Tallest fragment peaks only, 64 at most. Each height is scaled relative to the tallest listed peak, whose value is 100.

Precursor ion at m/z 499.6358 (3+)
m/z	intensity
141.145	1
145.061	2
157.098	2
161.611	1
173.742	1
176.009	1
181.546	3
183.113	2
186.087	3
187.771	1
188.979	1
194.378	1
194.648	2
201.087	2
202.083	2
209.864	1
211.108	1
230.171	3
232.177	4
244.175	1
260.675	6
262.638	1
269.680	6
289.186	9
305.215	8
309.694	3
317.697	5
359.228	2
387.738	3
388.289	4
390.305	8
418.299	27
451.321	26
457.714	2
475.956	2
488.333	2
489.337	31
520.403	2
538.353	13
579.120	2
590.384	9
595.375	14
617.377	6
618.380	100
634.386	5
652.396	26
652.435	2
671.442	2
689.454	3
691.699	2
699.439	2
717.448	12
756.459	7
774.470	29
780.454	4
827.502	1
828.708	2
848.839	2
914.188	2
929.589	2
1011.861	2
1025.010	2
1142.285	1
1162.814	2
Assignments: y1 (451.321); y2 (538.353); y2²⁺ (269.680); y3 (595.375); y4 (652.396); y6 (780.454); b1 (418.299); b2 (489.337); b3 (618.380); b4 (717.448); b5 (774.470); y2-H2O²⁺ (260.675); y3-H2O²⁺ (289.186); y4-H2O (634.386); y4-H2O²⁺ (317.697); b4-H2O (699.439); b5-H2O (756.459); b6-H2O (827.502); a1 (390.305); a3 (590.384); a4 (689.454); int(GS) (145.061); int(VG) (157.098); int(GAG) (186.087); int(AE) (201.087); int(GGS) (202.083); intact tag (305.215)
Peptide matches:
1. [+304.2071]-IAEVGAGGSK[+304.2071], probability 99%
Molecular formula: C53[13C]14H115N13[15N]4O20
Precursor error: +0.0 ppm
Explained intensity: 83%
Bonds covered: 9 of 9
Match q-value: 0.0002
Protein match: Transcriptional regulator protein Pur-beta (Purb, O35295)
Taxon: Mus musculus

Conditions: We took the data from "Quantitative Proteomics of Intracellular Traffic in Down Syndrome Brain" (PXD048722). organism=Mus musculus. Protease used: trypsin. Which instrument? Orbitrap Fusion.